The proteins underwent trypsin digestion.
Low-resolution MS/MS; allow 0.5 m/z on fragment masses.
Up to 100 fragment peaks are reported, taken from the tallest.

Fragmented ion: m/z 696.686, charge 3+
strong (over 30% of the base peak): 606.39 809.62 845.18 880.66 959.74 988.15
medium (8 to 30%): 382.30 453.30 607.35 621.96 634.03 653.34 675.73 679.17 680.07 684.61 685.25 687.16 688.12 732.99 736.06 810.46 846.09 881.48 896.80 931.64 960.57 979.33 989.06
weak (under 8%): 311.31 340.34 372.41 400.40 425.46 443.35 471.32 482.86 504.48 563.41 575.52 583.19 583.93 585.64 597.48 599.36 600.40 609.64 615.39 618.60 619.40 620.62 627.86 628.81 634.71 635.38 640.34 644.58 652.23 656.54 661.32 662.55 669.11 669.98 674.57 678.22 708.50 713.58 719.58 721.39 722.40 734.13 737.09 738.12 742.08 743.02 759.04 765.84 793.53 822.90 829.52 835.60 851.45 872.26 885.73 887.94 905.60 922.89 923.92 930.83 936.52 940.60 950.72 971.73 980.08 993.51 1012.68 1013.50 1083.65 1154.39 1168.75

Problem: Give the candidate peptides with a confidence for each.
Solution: LGGTAAFIDAEHALDPQYAK [almost certain]

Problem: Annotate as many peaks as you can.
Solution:
m/z 382.30: b5-18
m/z 471.32: b6
m/z 606.39: y5
m/z 607.35: y5 isotope
m/z 621.96: y11^2+
m/z 679.17: y12^2+
m/z 684.61: b14^2+
m/z 721.39: y6
m/z 722.40: y6 isotope
m/z 732.99: b15-18^2+
m/z 736.06: y13^2+
m/z 809.62: y14^2+
m/z 845.18: y15^2+
m/z 880.66: y16^2+
m/z 905.60: y8
m/z 959.74: y18^2+
m/z 988.15: y19^2+